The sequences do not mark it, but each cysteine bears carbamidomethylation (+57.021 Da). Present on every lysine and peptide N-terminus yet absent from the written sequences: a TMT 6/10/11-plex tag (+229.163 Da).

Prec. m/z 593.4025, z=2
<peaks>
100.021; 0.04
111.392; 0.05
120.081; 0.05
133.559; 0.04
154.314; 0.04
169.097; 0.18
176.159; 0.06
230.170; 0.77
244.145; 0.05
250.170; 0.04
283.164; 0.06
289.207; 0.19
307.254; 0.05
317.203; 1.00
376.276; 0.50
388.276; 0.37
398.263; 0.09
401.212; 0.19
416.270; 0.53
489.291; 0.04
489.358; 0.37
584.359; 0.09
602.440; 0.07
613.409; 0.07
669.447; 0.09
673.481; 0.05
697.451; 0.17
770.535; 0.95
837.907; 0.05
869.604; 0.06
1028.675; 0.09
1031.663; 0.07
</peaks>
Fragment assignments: 376.276 = y1 +K; 489.358 = y2 +L; 602.440 = y3 +I; 673.481 = y4 +A; 770.535 = y5 +P; 869.604 = y6 +V; 317.203 = b1 +S; 416.270 = b2 +V; 584.359 = b4 +PA; 697.451 = b5 +I; 398.263 = b2-H2O; 289.207 = a1; 388.276 = a2; 669.447 = a5; 169.097 = internal-PA; 230.170 = tag ion
Interpretation: SVPAILK (secure)
Calculated mass: 1184.7898 Da | Share of listed intensity explained: 85% | Cleavages seen: 6 of 6 | Source protein: Ribosyldihydronicotinamide dehydrogenase [quinone] (NQO2, P16083) | Protein positions: 108-114 | Organism: Homo sapiens

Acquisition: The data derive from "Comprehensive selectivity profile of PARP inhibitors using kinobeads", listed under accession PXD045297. Species: Homo sapiens. Conditions of this sample: material: lysate mix of HEK293, K-562, HepG2 cells and placenta; method: kinobeads pull-down, TMT labelled. The proteins were cleaved with trypsin.